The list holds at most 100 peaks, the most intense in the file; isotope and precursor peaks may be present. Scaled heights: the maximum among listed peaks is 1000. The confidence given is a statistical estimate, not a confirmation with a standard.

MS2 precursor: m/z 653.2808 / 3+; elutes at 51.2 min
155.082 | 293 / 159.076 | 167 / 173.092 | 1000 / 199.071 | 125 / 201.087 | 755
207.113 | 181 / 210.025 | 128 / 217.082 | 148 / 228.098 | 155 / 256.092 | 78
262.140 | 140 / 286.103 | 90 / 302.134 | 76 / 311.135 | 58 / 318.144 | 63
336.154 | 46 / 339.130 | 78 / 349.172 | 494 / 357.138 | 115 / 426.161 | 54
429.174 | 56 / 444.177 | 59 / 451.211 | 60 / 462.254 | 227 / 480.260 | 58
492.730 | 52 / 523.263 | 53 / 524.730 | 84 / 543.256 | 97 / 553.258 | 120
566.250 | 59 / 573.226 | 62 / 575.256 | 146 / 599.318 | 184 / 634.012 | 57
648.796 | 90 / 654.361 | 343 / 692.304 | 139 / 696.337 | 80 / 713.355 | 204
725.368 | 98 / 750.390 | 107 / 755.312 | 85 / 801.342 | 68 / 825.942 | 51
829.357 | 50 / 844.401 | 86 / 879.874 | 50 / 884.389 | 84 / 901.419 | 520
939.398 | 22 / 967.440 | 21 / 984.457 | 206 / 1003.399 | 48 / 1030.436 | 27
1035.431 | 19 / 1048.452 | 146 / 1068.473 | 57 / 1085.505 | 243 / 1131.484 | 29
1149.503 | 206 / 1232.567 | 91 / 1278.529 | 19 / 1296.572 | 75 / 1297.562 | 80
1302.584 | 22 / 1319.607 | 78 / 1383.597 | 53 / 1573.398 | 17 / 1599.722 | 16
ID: AETGSESFTM(+15.99)GMNHLSDK, almost certain, 99%
Molecular formula: C79H124N22O32S2
Theoretical neutral mass: 1956.8193 Da
Precursor mass error: +0.6 ppm
Cleavages seen: 13 of 17
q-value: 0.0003
Protein match: Cystein proteinase inhibitor protein salarin (salarin, Q70SU8)
Species: Salmo salar
Observed mass: 1956.821 Da
Order taken from the database: A1-E2, G4-E6, D17-K18
What each peak is:
173.092	a2
201.087	b2
901.419	y8
349.172	y3
1085.505	y10-CH4SO
462.254	y4
984.457	y9-CH4SO
1149.503	y10
713.355	y6
599.318	y5
159.076	TG internal
217.082	SE internal
575.256	y10(2+)
1048.452	y9
262.140	y2
692.304	y12(2+)
199.071	SE-H2O internal
543.256	y10-CH4SO(2+)
1232.567	y11-CH4SO
648.796	y11(2+)
844.401	y7
524.730	y9(2+)
884.389	y8-NH3
696.337	y6-NH3
1319.607	y12-CH4SO
302.134	b3
1296.572	y11
318.144	SFT-H2O internal
451.211	y8(2+)
566.250	y10-H2O(2+)
1383.597	y12
492.730	y9-CH4SO(2+)
336.154	SFT internal
1131.484	y10-H2O
1030.436	y9-H2O

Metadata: Sample origin: Salmo salar. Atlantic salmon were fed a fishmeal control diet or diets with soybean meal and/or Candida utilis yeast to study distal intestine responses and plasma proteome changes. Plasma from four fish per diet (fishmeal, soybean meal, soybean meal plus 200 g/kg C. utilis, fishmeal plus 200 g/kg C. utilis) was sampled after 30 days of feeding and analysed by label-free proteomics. Recorded for this sample: material: blood plasma. The peptides come from proteins digested with trypsin. Mass spectrometer: Q Exactive.